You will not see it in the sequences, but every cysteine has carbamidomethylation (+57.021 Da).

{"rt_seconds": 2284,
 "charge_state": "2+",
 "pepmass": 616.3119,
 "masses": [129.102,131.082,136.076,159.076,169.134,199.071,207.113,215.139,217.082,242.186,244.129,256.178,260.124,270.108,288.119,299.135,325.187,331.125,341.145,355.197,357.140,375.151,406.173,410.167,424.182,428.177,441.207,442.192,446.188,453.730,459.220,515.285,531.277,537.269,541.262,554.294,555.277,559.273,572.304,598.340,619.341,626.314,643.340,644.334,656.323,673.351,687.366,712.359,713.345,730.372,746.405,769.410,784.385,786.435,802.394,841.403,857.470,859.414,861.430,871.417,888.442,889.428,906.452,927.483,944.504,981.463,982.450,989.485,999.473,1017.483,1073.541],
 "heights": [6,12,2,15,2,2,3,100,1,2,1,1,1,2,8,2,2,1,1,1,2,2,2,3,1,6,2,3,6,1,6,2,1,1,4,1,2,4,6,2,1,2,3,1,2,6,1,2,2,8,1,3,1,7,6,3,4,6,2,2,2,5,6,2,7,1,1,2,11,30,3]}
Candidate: SAESALKDSQPV
Estimated confidence: confident
Close rivals: -
Elemental formula: C51H86N14O21; Share of listed intensity explained: 76%; Bond coverage: 9 of 11; Source protein: Extent of cell elongation protein 1 (ECE1, Q07730); Protein positions: 215-226; Taxon: Candida albicans; Order not fixed by the main ion series: S1-A2, P11-V12
Fragment matches:
215.139  y2
1017.483  b10
159.076  b2
131.082  a2
999.473  b10-H2O
288.119  b3
786.435  y7
944.504  y9
428.177  b5-H2O
446.188  b5
802.394  b8
673.351  y6
459.220  int(KDSQ)
889.428  b9
559.273  b6
857.470  y8
541.262  b6-H2O
1073.541  y10
769.410  y7-NH3
927.483  y9-NH3
357.140  b4-H2O
375.151  b4
871.417  b9-H2O
989.485  a10
861.430  a9
242.186  int(LK)
270.108  b3-H2O
656.323  y6-NH3
199.071  int(ES-H2O)
325.187  y3-H2O
217.082  int(ES)
784.385  b8-H2O
687.366  b7
331.125  int(DSQ)
531.277  a6
244.129  int(KD)
260.124  a3

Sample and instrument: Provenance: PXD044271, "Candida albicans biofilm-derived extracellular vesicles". Organism: Candida albicans. The sample: strain: SC5314; material: biofilm-derived extracellular vesicles; medium: RPMI 1640 with HEPES; time: 48 h biofilm growth. enzyme=trypsin. Source instrument: Q Exactive HF.